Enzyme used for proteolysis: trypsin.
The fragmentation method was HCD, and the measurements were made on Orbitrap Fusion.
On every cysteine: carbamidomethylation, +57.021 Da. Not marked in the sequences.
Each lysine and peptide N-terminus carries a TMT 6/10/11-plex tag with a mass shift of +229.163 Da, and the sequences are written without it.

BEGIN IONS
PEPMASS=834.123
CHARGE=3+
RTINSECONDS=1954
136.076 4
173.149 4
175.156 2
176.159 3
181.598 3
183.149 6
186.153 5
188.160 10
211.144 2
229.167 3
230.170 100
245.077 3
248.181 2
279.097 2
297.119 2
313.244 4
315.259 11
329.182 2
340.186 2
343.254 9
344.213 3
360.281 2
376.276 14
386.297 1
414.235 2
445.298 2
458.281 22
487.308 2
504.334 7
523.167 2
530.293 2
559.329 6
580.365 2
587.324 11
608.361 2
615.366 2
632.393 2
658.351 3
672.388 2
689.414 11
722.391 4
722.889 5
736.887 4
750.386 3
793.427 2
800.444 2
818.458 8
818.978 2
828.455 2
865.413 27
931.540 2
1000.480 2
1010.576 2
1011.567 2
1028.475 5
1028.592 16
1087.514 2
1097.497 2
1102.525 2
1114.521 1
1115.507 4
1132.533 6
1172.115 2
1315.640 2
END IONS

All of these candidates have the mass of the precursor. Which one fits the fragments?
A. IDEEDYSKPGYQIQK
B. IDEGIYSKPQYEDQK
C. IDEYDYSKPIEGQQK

Answer: C

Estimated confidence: confident, 99%
Marked peaks: imm(Y) (136.076), int PI-CO (183.149), int PI (211.144), whole tag (230.170), int DE (245.077), int YD (279.097), a1 (315.259), int PIE (340.186), b1 (343.254), y1 (376.276), int SK (445.298), b2 (458.281), y2-NH3 (487.308), y2 (504.334), int DEYD (523.167), a3 (559.329), b3 (587.324), int YSK (608.361), y3-NH3 (615.366), y3 (632.393), y4-NH3 (672.388), y4 (689.414), a4 (722.391), b8++ (736.887), b4 (750.386), y5-H2O (800.444), y5 (818.458), p-NH3+++ (828.455), b5 (865.413), y6 (931.540), a6 (1000.480), y7-H2O (1010.576), y7-NH3 (1011.567), b6 (1028.475), y7 (1028.592), a7 (1087.514), b7-H2O (1097.497), b7 (1115.507)